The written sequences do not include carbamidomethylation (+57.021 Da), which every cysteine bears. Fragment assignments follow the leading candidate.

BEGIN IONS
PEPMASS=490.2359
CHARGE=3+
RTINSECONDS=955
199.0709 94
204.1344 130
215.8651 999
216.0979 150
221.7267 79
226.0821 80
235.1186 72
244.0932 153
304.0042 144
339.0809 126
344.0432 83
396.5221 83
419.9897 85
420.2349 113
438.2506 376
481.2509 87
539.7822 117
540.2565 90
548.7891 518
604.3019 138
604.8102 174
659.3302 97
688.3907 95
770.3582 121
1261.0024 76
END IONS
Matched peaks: y2 +GK 204.1344, y4 +PH 438.2506, y6 +HI 688.3907, y10++ 548.7891, b2 +NE 244.0932, y4-H2O 420.2349, y10-H2O++ 539.7822, y11-H2O++ 604.3019, b2-H2O 226.0821, a2 216.0979, PH internal 235.1186, PSSHHI internal 659.3302
Likeliest peptide: NEEPSSHHIPHGK
Estimated probability: 90%
Theoretical neutral mass: 1467.6855 Da
Protein match: Protein GOLM2 (GOLM2, A2VE10)
Position in protein: 228-240
Organism: Bos taurus
Observed mass: 1467.686 Da
Residues the ladder does not order: N1-E2, P4-H7, H8-I9, P10-H11, G12-K13

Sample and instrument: This sample is of Bos taurus origin. The sample: material: testes parenchyma. Protease: trypsin. Fragment spectra were generated by HCD and measured on Q Exactive.